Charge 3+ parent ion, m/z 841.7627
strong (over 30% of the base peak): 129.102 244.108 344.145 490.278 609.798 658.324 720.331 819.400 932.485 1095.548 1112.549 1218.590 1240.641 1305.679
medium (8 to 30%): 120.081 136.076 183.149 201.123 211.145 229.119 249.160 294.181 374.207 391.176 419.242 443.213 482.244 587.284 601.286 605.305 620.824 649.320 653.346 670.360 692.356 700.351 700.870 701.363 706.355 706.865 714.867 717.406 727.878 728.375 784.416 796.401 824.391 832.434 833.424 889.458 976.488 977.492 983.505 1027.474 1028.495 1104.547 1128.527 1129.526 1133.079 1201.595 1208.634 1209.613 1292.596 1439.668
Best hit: IRGFGSVN[+0.9840]GSQNPLYIVDDAPFR
Conf.: very strong, 98%
Other contenders: none found
Elemental formula: C113H171N31O35
Calculated mass: 2522.2554 Da
Intensity explained: 63%
Cleavages seen: 14 of 22
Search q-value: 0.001
Order taken from the database: I1-V7, P21-R23
Peak identities: imm. F = 120.081, imm. Y = 136.076, int(PL-CO) = 183.149, int(PL) = 211.145, int(PLY) = 374.207, y3 = 419.242, int(IVDD) = 443.213, y4 = 490.278, b12-NH3++ = 601.286, y5 = 605.305, b12++ = 609.798, b13-H2O++ = 649.320, y11++ = 653.346, b13++ = 658.324, y12-H2O++ = 701.363, b14-NH3++ = 706.355, b14++ = 714.867, b7 = 717.406, y6 = 720.331, b15++ = 796.401, y7 = 819.400, b8 = 832.434, b9 = 889.458, y8 = 932.485, b10 = 976.488, y9 = 1095.548, b11 = 1104.547, y10 = 1208.634, b12 = 1218.590, y11 = 1305.679

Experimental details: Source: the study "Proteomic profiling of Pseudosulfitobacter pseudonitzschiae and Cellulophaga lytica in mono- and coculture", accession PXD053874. The study's record names Cellulophaga lytica and Pseudosulfitobacter pseudonitzschiae. Recorded for this sample: material: cells from agar colonies; medium: RMAR agar (1.2% agar). Proteins were subjected to digestion with trypsin. Data were collected with HCD fragmentation on Orbitrap Exploris 480.